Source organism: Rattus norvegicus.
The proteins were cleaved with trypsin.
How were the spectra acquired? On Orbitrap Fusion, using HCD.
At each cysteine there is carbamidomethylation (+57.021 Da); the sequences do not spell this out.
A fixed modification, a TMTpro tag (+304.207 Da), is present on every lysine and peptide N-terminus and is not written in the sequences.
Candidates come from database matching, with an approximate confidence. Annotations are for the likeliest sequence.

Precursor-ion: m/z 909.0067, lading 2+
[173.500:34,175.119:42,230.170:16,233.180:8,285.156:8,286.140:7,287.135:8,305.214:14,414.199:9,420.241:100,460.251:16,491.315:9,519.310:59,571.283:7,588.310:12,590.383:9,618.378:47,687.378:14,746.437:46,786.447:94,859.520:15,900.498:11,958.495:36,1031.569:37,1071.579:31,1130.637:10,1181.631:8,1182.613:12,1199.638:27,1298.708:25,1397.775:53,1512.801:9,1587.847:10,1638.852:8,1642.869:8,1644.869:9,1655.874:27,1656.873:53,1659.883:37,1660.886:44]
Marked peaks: y1 175.119 | int(VQG) 285.156 | int(LGD) 286.140 | y2-NH3 287.135 | tag ion 305.214 | int(QLGD) 414.199 | b1 420.241 | y4 460.251 | a2 491.315 | b2 519.310 | y5-NH3 571.283 | y5 588.310 | a3 590.383 | b3 618.378 | y6 687.378 | b4 746.437 | y7 786.447 | b5 859.520 | precursor-NH3^2 900.498 | y9 958.495 | b7 1031.569 | y10 1071.579 | b8 1130.637 | y11-H2O 1181.631 | y11-NH3 1182.613 | y11 1199.638 | y12 1298.708 | y13 1397.775
ID: DVVQLGDVVQGVER
ID confidence: confident
Molecular formula: C72[13C]7H134N20[15N]2O26 | Calculated monoisotopic mass: 1816.0015 Da | Intensity explained: 74% | Cleavages seen: 10 of 13 | Residues whose order the peaks leave open: G6-D7, G11-E13